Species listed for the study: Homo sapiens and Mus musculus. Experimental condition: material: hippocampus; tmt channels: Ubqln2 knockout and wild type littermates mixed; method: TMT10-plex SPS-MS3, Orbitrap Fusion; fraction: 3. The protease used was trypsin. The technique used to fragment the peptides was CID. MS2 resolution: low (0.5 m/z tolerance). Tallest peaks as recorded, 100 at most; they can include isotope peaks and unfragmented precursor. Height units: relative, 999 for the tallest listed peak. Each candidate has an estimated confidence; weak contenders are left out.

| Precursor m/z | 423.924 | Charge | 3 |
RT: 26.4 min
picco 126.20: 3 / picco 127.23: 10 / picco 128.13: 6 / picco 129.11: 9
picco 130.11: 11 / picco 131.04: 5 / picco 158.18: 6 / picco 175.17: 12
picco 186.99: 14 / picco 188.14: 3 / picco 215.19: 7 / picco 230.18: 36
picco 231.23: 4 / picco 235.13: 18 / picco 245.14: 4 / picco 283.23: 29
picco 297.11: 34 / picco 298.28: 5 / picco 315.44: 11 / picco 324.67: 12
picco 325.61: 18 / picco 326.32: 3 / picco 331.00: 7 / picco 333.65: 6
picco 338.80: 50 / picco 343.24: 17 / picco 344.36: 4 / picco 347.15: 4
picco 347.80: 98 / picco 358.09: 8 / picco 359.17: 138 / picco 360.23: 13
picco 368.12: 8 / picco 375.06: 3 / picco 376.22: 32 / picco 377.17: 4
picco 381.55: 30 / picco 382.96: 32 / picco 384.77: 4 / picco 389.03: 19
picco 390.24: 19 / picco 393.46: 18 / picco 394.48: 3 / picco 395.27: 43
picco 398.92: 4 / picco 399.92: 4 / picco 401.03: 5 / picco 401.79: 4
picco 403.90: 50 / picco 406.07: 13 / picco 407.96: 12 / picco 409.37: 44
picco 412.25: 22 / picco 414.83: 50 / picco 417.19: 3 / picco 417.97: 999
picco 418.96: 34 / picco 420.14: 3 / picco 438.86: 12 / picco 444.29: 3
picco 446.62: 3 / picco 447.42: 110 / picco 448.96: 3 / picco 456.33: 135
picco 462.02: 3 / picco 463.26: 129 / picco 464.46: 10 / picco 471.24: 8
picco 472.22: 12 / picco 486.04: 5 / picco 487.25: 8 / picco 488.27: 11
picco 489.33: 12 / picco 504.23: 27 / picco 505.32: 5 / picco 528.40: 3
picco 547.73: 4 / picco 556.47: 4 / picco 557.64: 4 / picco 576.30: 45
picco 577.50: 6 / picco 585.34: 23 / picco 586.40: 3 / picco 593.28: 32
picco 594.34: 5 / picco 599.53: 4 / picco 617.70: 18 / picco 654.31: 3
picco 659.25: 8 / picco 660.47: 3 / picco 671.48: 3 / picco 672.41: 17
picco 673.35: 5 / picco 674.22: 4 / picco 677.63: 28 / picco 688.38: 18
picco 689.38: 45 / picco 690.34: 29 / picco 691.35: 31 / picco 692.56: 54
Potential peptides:
#1 (+229.16)-EPHTISK(+229.16), probability 98%
Modifications: a TMT 6/10/11-plex tag on the N-terminus and a TMT 6/10/11-plex tag on K7
Chemical formula: C51[13C]8H98N12[15N]2O16
Monoisotopic mass: 1268.7494 Da
Bond coverage: 5 of 6
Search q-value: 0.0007
From protein: Lysophospholipase D GDPD1 (Gdpd1, Q9CRY7)
Species: Mus musculus
Measured neutral mass: 1268.750 Da
Order not fixed by the main ion series: P2-H3
Assigned peaks: 417.97 -> parent-H2O+++, 359.17 -> b1, 456.33 -> y6++ or b2, 463.26 -> y2, 447.42 -> y6-H2O++ or b6++, 347.80 -> b4++, 297.11 -> b3++, 376.22 -> y1, 593.28 -> b3, 360.23 -> b1 isotope, 464.46 -> y2 isotope, 594.34 -> b3 isotope, 377.17 -> y1 isotope